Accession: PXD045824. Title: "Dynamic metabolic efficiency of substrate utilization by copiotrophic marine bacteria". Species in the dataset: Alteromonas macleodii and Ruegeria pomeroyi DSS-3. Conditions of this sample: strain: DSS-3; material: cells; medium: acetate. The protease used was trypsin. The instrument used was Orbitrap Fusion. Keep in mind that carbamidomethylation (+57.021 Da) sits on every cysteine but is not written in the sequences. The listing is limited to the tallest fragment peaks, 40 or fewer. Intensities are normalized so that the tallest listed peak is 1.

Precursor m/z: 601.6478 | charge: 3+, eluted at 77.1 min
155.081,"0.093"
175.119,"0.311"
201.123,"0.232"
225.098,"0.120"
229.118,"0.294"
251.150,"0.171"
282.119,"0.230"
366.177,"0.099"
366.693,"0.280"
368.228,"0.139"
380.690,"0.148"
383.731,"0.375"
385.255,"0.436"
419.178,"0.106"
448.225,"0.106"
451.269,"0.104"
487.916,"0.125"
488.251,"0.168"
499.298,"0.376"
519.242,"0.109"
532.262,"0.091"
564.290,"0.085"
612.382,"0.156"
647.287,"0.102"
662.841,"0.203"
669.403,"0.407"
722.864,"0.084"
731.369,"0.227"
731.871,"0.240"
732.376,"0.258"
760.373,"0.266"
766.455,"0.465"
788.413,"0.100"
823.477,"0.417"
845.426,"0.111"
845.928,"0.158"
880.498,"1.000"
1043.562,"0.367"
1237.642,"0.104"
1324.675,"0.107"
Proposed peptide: IDLHSGHYGGPGLNPLR
Est. probability: 0.99
PTMs: none | Elemental formula: C80H123N25O23 | Calculated monoisotopic mass: 1801.9224 Da | Precursor mass error: -0.4 ppm | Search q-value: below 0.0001 | Species: Ruegeria pomeroyi | Measured neutral mass: 1801.922 Da
Fragment assignments: internal GP at 155.081, y(1)+ at 175.119, a(2)+ at 201.123, internal HS at 225.098, b(2)+ at 229.118, internal LH at 251.150, internal HSG at 282.119, internal DLH at 366.177, y(3)-NH3+ at 368.228, b(7)++ at 380.690, y(7)++ at 383.731, y(3)+ at 385.255, internal HSGH at 419.178, y(14)+++ at 487.916, y(14)+++ isotope at 488.251, y(4)+ at 499.298, b(10)++ at 519.242, y(5)+ at 612.382, y(13)++ at 662.841, y(6)+ at 669.403, y(14)++ at 731.369, y(14)++ isotope at 731.871, a(7)+ at 732.376, b(7)+ at 760.373, y(7)+ at 766.455, y(8)+ at 823.477, y(16)++ at 845.426, y(16)++ isotope at 845.928, y(9)+ at 880.498, y(10)+ at 1043.562, y(12)+ at 1237.642, y(13)+ at 1324.675